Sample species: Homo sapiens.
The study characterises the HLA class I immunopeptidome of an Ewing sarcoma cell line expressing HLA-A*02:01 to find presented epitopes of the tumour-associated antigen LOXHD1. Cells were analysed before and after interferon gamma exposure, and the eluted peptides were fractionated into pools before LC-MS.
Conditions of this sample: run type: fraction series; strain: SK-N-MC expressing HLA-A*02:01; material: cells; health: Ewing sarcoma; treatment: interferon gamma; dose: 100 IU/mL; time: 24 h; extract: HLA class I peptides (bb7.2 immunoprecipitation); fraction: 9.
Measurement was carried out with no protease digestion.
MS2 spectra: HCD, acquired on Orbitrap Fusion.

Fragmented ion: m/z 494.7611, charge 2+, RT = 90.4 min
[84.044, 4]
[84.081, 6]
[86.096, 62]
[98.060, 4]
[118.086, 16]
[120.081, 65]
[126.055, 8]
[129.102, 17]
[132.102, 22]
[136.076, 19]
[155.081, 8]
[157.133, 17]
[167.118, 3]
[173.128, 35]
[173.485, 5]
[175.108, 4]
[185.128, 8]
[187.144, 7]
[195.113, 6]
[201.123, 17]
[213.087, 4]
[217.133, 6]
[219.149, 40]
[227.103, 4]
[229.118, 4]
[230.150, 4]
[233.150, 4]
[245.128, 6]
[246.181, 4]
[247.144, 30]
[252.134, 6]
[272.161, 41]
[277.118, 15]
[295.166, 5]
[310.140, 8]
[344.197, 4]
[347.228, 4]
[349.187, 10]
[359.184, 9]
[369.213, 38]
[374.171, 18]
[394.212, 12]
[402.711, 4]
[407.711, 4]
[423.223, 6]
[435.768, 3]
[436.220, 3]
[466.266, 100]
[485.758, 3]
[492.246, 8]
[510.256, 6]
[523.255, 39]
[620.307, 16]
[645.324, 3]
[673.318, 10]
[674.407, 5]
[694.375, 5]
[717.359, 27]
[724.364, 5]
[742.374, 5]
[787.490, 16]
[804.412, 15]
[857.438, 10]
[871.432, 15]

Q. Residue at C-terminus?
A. Valine [V].

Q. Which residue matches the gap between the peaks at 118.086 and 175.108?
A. The gap comes to 57.022. The residue that fits is glycine (G), residue mass 57.021.

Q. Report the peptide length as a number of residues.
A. The peptide is 9 residues long.

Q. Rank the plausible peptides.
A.
* FVFEPPPGV, high

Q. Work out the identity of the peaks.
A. y5+ = 466.27, immonium F = 120.08, y3+ = 272.16, a2+ = 219.15, b4+ = 523.26, y4+ = 369.21, b2+ = 247.14, b6+ = 717.36, internal FEP = 374.17, y1+ = 118.09, b5+ = 620.31, internal FE = 277.12, b8+ = 871.43, b3+ = 394.21, internal PPPG = 349.19, internal PG = 155.08, internal PP = 195.11, internal PPG = 252.13, y7+ = 742.37, y7-H2O+ = 724.36, y2+ = 175.11, immonium E-H2O = 84.04, internal EP = 227.10, precursor-H2O++ = 485.76, internal PP-CO = 167.12

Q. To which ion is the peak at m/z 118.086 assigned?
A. The m/z 118.086 peak is y1+, meaning the last residue (V), charge 1+.

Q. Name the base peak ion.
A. You are looking at y5+ at m/z 466.266, which corresponds to the last 5 residues (PPPGV), charge 1+.

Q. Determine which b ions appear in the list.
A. b2, b3, b4, b5, b6 and b8.

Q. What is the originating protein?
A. Cytoplasmic dynein 1 heavy chain 1 (DYNC1H1, Q14204), residues 4145 to 4153.